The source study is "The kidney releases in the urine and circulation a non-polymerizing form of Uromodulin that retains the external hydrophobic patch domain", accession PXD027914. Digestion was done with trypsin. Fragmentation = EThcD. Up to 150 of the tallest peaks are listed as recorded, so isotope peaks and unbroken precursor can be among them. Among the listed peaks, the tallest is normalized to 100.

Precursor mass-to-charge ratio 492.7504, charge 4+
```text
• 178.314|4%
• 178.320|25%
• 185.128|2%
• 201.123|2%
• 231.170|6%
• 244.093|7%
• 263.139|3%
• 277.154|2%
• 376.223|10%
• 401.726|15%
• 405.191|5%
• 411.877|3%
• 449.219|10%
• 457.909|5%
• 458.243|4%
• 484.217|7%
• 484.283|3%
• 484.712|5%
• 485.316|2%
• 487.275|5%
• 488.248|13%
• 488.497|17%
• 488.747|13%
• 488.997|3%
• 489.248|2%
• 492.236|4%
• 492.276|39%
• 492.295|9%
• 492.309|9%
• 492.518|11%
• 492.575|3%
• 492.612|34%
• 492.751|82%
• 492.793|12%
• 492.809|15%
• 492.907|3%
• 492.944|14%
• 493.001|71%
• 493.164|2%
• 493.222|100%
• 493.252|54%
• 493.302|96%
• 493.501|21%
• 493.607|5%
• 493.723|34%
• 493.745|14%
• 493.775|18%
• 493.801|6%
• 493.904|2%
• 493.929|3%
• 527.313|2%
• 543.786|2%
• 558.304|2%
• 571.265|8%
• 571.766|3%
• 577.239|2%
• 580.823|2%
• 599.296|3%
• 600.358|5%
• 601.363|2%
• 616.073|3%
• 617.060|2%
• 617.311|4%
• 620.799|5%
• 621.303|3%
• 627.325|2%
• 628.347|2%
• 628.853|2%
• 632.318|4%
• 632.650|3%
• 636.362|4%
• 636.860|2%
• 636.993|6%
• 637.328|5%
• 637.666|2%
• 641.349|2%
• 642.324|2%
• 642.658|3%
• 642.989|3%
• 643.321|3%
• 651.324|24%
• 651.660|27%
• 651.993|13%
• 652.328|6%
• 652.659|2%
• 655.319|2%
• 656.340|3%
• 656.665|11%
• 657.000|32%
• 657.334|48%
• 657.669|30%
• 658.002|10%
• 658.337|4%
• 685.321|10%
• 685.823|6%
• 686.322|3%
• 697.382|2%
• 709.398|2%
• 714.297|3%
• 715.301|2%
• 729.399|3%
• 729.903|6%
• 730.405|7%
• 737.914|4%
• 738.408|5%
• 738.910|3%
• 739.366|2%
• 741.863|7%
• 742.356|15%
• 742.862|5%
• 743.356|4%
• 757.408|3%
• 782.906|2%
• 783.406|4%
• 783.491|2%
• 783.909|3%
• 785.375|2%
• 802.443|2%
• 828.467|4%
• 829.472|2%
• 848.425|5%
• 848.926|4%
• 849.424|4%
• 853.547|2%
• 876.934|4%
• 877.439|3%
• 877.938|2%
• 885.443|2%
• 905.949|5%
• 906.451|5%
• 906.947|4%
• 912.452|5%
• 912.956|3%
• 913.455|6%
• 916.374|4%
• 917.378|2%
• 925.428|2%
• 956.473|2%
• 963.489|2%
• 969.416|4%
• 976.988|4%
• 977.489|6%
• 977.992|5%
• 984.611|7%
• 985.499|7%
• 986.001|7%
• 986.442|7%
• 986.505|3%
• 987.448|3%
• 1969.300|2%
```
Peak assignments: 636.362 y_11^2; 487.275 z_4; 600.358 z_5; 729.399 z_6; 828.467 z_7; 527.313 z_9^2; 628.347 z_11^2; 782.906 z_14^2; 848.425 z_15^2; 876.934 z_16^2; 912.452 z_17^2; 405.191 c_4; 577.239 c_6; 714.297 c_7; 916.374 c_9; 571.265 c_11^2; 620.799 c_12^2; 685.321 c_13^2; 741.863 c_14^2; 785.375 c_15^2; 905.949 c_17^2; 601.363 z_5+H; 730.405 z_6+H; 829.472 z_7+H; 488.248 parent-H2O^4; 488.497 parent-NH3^4; 492.751 parent^4; 656.665 parent^3; 488.747 parent-NH3^4+i; 488.997 parent-NH3^4+2i; 489.248 parent-NH3^4+3i; 571.766 c_11^2+i; 621.303 c_12^2+i; 628.853 z_11^2+i; 636.860 y_11^2+i; 685.823 c_13^2+i; 686.322 c_13^2+2i; 715.301 c_7+i; 783.406 z_14^2+i; 783.909 z_14^2+2i; 848.926 z_15^2+i; 849.424 z_15^2+2i; 877.439 z_16^2+i; 877.938 z_16^2+2i; 906.451 c_17^2+i; 906.947 c_17^2+2i; 912.956 z_17^2+i; 913.455 z_17^2+2i; 917.378 c_9+i
Peptide call: QAGMDGHMAKPVELSQLR [99%]
Mods: none
Elemental formula: C82H138N26O26S2
Monoisotopic mass: 1966.9717 Da
Error: +0.4 ppm
Intensity explained: 23%
Bond coverage: 13 of 17
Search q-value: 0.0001
Neutral mass: 1966.972 Da
Order taken from the database: D5-G6, M8-A9, K10-P11, Q16-L17